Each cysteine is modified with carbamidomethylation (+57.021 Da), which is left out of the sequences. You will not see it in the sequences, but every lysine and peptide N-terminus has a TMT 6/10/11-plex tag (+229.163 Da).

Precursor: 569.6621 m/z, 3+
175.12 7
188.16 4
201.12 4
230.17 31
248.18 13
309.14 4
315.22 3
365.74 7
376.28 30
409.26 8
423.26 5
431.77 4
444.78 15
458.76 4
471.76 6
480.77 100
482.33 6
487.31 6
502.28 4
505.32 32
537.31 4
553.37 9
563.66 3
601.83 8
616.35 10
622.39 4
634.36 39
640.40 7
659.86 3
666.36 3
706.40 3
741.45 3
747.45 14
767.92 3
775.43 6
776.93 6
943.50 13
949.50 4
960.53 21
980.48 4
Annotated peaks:
  376.28 y1 +K
  505.32 y2 +E
  634.36 y3 +E
  747.45 y4 +I
  949.50 y6 +SD
  423.26 b6²⁺
  960.53 b7 +D
  480.77 b7²⁺
  537.31 b8²⁺ +I
  601.83 b9²⁺ +E
  666.36 b10²⁺ +E
  487.31 y2-H2O
  616.35 y3-H2O
  482.33 b2-NH3
  553.37 b3-NH3
  640.40 b4-NH3
  741.45 b5-NH3
  943.50 b7-NH3
  471.76 b7-H2O²⁺
  563.66 prec-H2O³⁺
  230.17 whole tag
Best candidate: RLASTSDIEEK
Assignment confidence: very high
Alternative assignments: none in contention
Monoisotopic mass: 1705.9616 Da | Intensity explained: 77% | Backbone bonds with an ion: 6 of 10 | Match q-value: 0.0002 | Protein match: Protein phosphatase 1 regulatory subunit 12A (PPP1R12A, O14974) | Position in protein: 504-514 | Protein's organism: Homo sapiens | Order not fixed by the main ion series: R1-T5

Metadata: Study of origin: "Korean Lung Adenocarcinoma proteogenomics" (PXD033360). Sample origin: Homo sapiens. Proteogenomic study of lung adenocarcinoma in never-smokers lacking EGFR and ALK alterations, integrating genome, transcriptome and TMT-based proteome and phosphoproteome of tumors and adjacent normal tissue. Tumors were classified into proliferation, immune, angiogenesis and metabolism subgroups with distinct outcomes. Each run is one high-pH fraction of a TMT 10-plex set mixing several patients' samples. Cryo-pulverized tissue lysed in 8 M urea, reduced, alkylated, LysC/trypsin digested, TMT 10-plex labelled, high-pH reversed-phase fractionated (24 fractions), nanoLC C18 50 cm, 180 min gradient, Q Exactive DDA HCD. Sample details: material: lung tissue; clinical group: never-smoker lung adenocarcinoma without EGFR or ALK alteration; extract: tryptic peptides, high-pH reversed-phase fraction, global proteome; fraction: 10. Proteins were subjected to digestion with trypsin. Spectra were acquired by HCD fragmentation; the instrument was Q Exactive.